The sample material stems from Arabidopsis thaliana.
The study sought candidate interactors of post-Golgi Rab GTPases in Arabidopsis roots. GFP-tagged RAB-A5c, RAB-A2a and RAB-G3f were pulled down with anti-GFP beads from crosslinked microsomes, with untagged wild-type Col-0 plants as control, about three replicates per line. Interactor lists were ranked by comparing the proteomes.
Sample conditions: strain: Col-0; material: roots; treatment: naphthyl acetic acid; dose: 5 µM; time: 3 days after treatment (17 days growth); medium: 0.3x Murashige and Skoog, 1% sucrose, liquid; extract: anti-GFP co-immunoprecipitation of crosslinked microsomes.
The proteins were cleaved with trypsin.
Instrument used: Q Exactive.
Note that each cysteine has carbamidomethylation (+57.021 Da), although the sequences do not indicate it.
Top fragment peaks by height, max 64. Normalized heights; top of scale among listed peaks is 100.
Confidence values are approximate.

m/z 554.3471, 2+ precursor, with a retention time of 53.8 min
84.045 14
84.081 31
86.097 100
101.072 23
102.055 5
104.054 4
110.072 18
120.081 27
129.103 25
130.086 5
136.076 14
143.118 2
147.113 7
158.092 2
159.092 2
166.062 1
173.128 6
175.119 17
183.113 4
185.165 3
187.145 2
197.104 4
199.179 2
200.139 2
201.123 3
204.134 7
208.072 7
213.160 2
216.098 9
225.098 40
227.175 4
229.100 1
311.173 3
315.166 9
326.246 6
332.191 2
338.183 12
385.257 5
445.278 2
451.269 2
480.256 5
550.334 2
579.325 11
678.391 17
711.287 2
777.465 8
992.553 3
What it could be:
1. SHLLVLLQGK	secure
PTMs: none
Chemical formula: C51H90N14O13
Monoisotopic mass: 1106.6812 Da
Precursor error: -1.4 ppm
Bonds covered: 8 of 9
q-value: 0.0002
Observed mass: 1106.680 Da
Labelled peaks:
147.113  y1
204.134  y2
332.191  y3
445.278  y4
225.098  b2
338.183  b3
451.269  b4
550.334  b5
129.103  y1-H2O
130.086  y1-NH3
315.166  y3-NH3
197.104  a2
185.165  int(LV-CO)
199.179  int(LL-CO)
213.160  int(LV)
227.175  int(LL)
326.246  int(LLV)
84.045  immonium Q-NH3
84.081  immonium K-NH3
86.097  immonium L/I
101.072  immonium Q
110.072  immonium H
Further peaks fit a co-eluting peptide: ISQVVVASFR/2 at m/z 553.32, with y1 175.119, b2 201.123, y4 480.256, y5 579.325, y6 678.391, y7 777.465, y9 992.553